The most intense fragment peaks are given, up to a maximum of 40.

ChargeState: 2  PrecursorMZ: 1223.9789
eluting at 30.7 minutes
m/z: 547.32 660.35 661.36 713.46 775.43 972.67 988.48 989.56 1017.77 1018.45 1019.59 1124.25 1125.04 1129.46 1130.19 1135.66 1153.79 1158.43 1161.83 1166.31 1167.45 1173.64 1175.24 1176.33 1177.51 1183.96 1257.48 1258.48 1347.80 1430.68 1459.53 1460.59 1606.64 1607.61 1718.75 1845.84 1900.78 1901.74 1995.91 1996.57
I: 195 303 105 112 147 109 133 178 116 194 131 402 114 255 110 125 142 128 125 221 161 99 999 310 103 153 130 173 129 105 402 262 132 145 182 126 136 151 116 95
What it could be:
  TVHDMEQFGQQQY[+79.9663]DIY[+79.9663]ER	high, 99%
Formula: C99H145N27O40P2S | Calculated mass: 2445.9338 Da | Error: +3.9 ppm | Bonds covered: 8 of 17 | Protein: Plakophilin-4 (PKP4, Q99569) | Order not shown by the fragments: T1-V2, H3-E6, G9-Q12, Y16-R18
Peak annotations: 547.32 (y(3)), 660.35 (y(4)), 775.43 (y(5)), 1018.45 (y(6)), 1459.53 (y(10)), 1606.64 (y(11)), 1124.25 (y(16)²⁺), 713.46 (b(6)), 988.48 (b(8)), 1900.78 (b(15)), 1129.46 (y(7)-NH3), 1257.48 (y(8)-NH3), 1845.84 (y(13)-H2O), 1173.64 (b(10) or y(17)²⁺), 661.36 (y(4) isotope), 1019.59 (y(6) isotope), 1460.59 (y(10) isotope), 1607.61 (y(11) isotope), 1901.74 (b(15) isotope)

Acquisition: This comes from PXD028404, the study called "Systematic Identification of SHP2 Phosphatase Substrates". The analysed material came from Homo sapiens. Sample details: strain: HEK293 SHP2 knockout; material: cells; genotype: SHP2 C459S/D425A substrate-trapping mutant; treatment: EGF; extract: SHP2 substrate-trap immunoprecipitation, PolyMAC phosphopeptide enrichment. Digestion was done with trypsin. Instrument = LTQ Orbitrap Velos; fragmentation = CID. Fragment tolerance: 0.5 m/z.